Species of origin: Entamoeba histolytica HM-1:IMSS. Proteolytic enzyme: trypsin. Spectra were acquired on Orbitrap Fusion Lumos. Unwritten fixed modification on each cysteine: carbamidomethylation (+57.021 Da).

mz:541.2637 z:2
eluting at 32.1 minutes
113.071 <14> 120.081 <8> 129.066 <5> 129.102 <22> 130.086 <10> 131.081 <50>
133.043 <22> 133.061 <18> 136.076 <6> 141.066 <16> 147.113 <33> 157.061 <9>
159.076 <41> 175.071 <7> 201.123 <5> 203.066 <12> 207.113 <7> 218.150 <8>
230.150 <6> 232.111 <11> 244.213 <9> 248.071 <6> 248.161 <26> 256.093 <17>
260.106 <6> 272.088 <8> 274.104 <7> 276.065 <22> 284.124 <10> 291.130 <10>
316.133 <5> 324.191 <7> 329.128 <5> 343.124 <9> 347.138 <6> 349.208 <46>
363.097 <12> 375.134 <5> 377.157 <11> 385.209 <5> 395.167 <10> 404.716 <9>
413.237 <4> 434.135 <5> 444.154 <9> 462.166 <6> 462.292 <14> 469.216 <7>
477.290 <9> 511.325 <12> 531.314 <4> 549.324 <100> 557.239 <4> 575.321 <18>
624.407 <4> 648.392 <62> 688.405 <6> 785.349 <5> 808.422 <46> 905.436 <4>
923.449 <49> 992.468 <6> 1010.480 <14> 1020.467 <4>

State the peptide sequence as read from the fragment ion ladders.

In neutral form, the 2+ precursor at m/z 541.2637 has a mass of 1080.513 Da.

y ladder as read from the C-terminus, with water plus a proton (19.018) as the base:
y1 147.113: +128.095 = K
y2 248.161: +101.048 = T
y3 349.208: +101.047 = T
y4 462.292: +113.084 = L/I
y5 549.324: +87.032 = S
y6 648.392: +99.068 = V
y7 808.422: +160.030 = C(+57.02)
y8 923.449: +115.027 = D
y9 1010.480: +87.031 = S
MH+ exceeds the last y ion by 71.04, corresponding to A

b series | from N-terminus | start H+ (1.007):
b2 159.076: +158.069 = a gap (could be A + S, or G + T, in either order)
b3 274.104: +115.028 = D
b4 434.135: +160.031 = C(+57.02)

The matched peptide is ASDCVSITTK, calculated mass 1080.512 Da. The steps do not tell L from I, so the letters chosen there are not shown by the ladders.

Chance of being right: 99%
Fragment matches:
129.102: y(1)-H2O
130.086: y(1)-NH3
131.081: a(2)
133.043: Imm-C(cam)
141.066: b(2)-H2O
147.113: y(1)
159.076: b(2)
175.071: internal SD-CO
201.123: internal SI
203.066: internal SD
230.150: y(2)-H2O
232.111: internal CV-CO
248.071: internal DC-CO
248.161: y(2)
256.093: b(3)-H2O
260.106: internal CV
274.104: b(3)
276.065: internal DC
329.128: internal CVS-H2O
347.138: internal CVS
349.208: y(3)
363.097: internal SDC
375.134: internal DCV
404.716: y(7)(2+)
434.135: b(4)
462.166: internal SDCV
462.292: y(4)
531.314: y(5)-H2O
549.324: y(5)
648.392: y(6)
808.422: y(7)
905.436: y(8)-H2O
923.449: y(8)
992.468: y(9)-H2O
1010.480: y(9)